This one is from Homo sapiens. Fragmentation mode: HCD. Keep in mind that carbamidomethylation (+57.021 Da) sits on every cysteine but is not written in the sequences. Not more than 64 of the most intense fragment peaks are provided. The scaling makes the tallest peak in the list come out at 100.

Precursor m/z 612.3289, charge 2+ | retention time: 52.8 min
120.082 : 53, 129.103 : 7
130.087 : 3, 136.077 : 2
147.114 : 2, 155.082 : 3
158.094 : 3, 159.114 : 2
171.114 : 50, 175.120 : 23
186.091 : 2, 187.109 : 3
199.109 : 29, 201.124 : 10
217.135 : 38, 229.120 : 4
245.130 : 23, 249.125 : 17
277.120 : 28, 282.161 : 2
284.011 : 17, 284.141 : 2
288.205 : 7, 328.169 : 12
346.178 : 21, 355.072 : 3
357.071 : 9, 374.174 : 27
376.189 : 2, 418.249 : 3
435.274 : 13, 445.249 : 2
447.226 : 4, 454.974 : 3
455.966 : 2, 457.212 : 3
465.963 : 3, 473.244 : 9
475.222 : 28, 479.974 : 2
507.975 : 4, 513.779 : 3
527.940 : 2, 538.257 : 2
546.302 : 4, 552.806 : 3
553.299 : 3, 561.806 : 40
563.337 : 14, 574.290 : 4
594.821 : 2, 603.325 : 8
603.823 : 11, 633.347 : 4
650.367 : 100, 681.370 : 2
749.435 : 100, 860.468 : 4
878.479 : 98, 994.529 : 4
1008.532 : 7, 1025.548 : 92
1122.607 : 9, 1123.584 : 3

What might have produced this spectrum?
TPFEVSQFLR
Est. probability: 99%

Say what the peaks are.
175.120 [y1]; 288.205 [y2]; 435.274 [y3]; 563.337 [y4]; 650.367 [y5]; 749.435 [y6]; 878.479 [y7]; 1025.548 [y8]; 1122.607 [y9]; 561.806 [y9^2+]; 199.109 [b2]; 346.178 [b3]; 475.222 [b4]; 574.290 [b5]; 158.094 [y1-17]; 418.249 [y3-17]; 546.302 [y4-17]; 860.468 [y7-18]; 328.169 [b3-18]; 457.212 [b4-18]; 171.114 [a2]; 447.226 [a4]; 603.325 [prec-18^2+]; 159.114 [VS-28 internal]; 187.109 [VS internal]; 201.124 [EV-28 internal]; 217.135 [PF-28 internal]; 229.120 [EV internal]; 245.130 [PF internal]; 249.125 [FE-28 internal]; 277.120 [FE internal]; 374.174 [PFE internal]; 376.189 [FEV internal]; 473.244 [PFEV internal]; 120.082 [F immonium]; 603.823 [prec-18^2+ iso1]

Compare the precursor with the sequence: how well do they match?
The error is +7.0 ppm, given a calculated m/z of 612.3246.

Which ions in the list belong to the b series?
b2, b3, b4 and b5.

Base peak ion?
m/z: 749.435 | Ion: y6 | Description: the last 6 residues (VSQFLR), charge 1+